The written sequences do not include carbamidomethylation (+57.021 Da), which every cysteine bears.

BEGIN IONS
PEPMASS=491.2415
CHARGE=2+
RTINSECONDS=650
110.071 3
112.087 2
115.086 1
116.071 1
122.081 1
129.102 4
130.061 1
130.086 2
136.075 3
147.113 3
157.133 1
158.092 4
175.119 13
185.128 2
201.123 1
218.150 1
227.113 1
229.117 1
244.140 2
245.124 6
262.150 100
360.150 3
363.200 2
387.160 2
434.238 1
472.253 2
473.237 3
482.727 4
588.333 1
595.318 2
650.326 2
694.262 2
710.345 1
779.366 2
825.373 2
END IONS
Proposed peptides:
1. RDDGSYIR 98%
Mods: none
Molecular formula: C40H64N14O15
Cleavages seen: 4 of 7
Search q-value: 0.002
Ion assignments:
mz,ion
112.087,immonium R-17
136.075,immonium Y
158.092,y1-17
175.119,y1
244.140,a2
387.160,b3
434.238,y3-17
482.727,prec-17(2+)
595.318,y5
710.345,y6
825.373,y7

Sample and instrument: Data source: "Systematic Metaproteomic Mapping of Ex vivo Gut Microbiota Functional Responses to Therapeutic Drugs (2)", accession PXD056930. Recorded for this sample: organism: human gut metagenome; material: feces (ex vivo cultured gut microbiota). Digestion: trypsin. Spectra from Orbitrap Exploris 480, fragmentation method HCD.